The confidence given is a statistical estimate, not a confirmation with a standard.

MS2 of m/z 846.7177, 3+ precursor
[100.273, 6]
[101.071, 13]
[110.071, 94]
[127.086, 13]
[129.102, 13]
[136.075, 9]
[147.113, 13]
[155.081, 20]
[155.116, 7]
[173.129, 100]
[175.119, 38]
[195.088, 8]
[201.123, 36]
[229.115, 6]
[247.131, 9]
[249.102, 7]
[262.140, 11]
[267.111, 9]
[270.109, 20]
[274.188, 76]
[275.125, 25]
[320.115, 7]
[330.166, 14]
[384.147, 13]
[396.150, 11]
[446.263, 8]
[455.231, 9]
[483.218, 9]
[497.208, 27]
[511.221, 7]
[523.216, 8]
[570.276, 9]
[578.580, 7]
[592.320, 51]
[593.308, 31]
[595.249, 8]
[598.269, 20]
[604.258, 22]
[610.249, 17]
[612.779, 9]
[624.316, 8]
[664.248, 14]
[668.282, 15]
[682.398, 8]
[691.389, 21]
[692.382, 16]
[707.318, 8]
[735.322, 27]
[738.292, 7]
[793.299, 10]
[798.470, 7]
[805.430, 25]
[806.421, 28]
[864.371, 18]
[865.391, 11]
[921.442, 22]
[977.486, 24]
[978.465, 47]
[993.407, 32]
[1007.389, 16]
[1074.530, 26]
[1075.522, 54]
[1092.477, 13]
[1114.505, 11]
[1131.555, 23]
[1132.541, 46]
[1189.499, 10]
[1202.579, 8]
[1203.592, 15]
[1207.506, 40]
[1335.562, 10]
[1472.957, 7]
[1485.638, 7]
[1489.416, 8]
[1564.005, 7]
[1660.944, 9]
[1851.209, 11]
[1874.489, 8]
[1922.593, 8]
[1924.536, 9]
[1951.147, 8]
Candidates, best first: {"TVEMHHEEVDQAGPGDN[Deamidated]VGFNVR": "fair", "TVEMHHEEVDQAGPGDNVGFN[Deamidated]VR": "speculative"}
The site of the modification is ambiguous.
Assigned peaks, taking the likeliest candidate:
a2 173.129
imm. H 110.071
y2 274.188
y10 1075.522
y5 592.320
y9 978.465
y11 1132.541
b10 1207.506
y1 175.119
b2 201.123
b8 993.407
y7 806.421
b6 735.322
b8++ 497.208
internal-HH 275.125
b10++ 604.258
y8 921.442
y6 691.389
internal-PGD 270.109
b5 598.269
internal-GP 155.081
b7 864.371
b11++ 668.282
b3 330.166
internal-GP-CO 127.086
b9 1092.477
imm. Q 101.071
internal-HEE 396.150
b10-H2O 1189.499
b11 1335.562
internal-HE 267.111
internal-HH-CO 247.131
b10-H2O++ 595.249

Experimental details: The sample was taken from Haloferax volcanii. The sample: material: cytoplasmic extract, nickel affinity eluate; extract: His6-tag co-affinity isolation, tryptic digest. Protease for the digest: trypsin. MS2 spectra: HCD, acquired on LTQ Orbitrap Velos.